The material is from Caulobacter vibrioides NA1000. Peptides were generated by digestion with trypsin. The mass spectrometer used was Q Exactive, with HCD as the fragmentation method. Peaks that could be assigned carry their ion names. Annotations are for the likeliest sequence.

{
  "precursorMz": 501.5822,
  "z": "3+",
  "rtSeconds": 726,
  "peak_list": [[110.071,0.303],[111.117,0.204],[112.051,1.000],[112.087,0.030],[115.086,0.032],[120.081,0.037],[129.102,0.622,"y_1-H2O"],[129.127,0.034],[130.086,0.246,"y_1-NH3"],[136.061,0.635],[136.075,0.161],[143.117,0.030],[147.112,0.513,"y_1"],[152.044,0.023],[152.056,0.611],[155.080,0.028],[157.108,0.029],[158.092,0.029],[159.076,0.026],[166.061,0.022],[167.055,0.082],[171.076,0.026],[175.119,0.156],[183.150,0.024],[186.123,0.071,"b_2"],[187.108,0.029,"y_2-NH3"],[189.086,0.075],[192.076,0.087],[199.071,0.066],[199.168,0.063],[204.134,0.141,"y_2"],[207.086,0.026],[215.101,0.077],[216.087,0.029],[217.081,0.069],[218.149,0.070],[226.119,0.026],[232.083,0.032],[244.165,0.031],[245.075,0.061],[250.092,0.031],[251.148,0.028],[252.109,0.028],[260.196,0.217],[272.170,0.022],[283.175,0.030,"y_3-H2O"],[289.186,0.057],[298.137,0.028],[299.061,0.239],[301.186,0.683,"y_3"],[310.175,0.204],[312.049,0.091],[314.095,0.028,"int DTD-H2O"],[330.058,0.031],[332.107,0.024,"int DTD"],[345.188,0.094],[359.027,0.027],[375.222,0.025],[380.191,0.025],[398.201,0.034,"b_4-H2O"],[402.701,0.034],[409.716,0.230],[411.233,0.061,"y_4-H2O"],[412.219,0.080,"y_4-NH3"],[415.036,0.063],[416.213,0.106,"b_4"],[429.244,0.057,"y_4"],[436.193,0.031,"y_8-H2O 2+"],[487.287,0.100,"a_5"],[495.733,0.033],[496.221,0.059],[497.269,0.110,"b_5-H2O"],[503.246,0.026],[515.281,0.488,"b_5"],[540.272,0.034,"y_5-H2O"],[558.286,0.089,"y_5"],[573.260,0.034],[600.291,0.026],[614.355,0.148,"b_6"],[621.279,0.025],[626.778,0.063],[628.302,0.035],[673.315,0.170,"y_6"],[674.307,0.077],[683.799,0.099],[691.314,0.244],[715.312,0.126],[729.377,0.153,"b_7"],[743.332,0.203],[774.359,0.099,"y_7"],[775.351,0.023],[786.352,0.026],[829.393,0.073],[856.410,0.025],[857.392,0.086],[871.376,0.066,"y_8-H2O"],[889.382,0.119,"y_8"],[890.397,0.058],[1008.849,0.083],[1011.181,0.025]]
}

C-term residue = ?
The residue is lysine (K).

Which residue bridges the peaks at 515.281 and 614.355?
For a gap of 99.074, the match is valine (V), with residue mass 99.068.

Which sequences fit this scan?
#1 KGTEVVDTDEQPGK (prob. 0.99)

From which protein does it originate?
Acetyl-CoA acetyltransferase (CCNA_00938, A0A0H3C4Z7), residues 212 to 225.

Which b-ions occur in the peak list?
b2, b4, b5, b6 and b7.

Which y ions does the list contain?
y1, y2, y3, y4, y5, y6, y7 and y8.

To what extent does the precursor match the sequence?
The calculated m/z comes out at 501.5826, for an error of -0.8 ppm.